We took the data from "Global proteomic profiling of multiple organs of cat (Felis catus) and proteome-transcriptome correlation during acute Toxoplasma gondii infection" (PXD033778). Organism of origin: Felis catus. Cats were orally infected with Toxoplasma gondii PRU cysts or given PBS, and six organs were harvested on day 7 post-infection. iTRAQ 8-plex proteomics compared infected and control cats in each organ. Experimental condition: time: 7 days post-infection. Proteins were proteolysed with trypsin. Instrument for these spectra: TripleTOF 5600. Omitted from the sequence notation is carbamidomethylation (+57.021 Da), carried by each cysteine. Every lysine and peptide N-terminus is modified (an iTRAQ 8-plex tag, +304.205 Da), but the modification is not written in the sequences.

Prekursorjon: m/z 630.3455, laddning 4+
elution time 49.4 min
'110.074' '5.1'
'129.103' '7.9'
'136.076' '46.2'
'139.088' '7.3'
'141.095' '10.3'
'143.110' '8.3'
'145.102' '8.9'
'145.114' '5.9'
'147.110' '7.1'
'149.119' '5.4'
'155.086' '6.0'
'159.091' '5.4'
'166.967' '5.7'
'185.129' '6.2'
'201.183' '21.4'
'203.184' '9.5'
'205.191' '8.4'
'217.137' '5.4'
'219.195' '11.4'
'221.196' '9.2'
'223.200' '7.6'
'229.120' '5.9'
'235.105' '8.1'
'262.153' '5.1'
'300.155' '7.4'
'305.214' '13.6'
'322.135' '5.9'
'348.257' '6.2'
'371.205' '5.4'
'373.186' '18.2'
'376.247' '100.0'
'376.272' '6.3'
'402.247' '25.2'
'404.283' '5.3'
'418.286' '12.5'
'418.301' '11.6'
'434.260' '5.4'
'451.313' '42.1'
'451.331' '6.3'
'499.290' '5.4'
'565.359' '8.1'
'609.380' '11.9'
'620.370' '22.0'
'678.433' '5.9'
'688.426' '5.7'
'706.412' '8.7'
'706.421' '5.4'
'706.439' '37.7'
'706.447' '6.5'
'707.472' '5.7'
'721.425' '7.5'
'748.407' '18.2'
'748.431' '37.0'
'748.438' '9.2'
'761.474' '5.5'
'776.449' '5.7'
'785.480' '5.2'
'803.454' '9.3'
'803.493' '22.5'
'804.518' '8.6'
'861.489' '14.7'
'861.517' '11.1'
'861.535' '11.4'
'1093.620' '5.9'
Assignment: APFQLYSAALDFSPPGTK (90%)
Modified residues: only the fixed ones
Molecular formula: C104[13C]14H180N26[15N]2O32
Mass error: -7.9 ppm
Share of listed intensity explained: 54%
Backbone bonds with an ion: 8 of 17
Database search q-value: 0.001
Species: Felis catus
Precursor neutral mass: 2517.353 Da
Fragment assignments: b1 (376.247) | immonium Y (136.076) | y1 (451.313) | y4 (706.439) | b4 (748.431) | y5^2+ (402.247) | y5 (803.493) | b3 (620.370) | internal-PFQ (373.186) | intact tag (305.214) | y3 (609.380) | b5 (861.517) | internal-FS (235.105) | internal-ALD (300.155) | internal-AL (185.129) | a1 (348.257) | b7-18 (1093.620) | y4-18 (688.426) | y5-18 (785.480)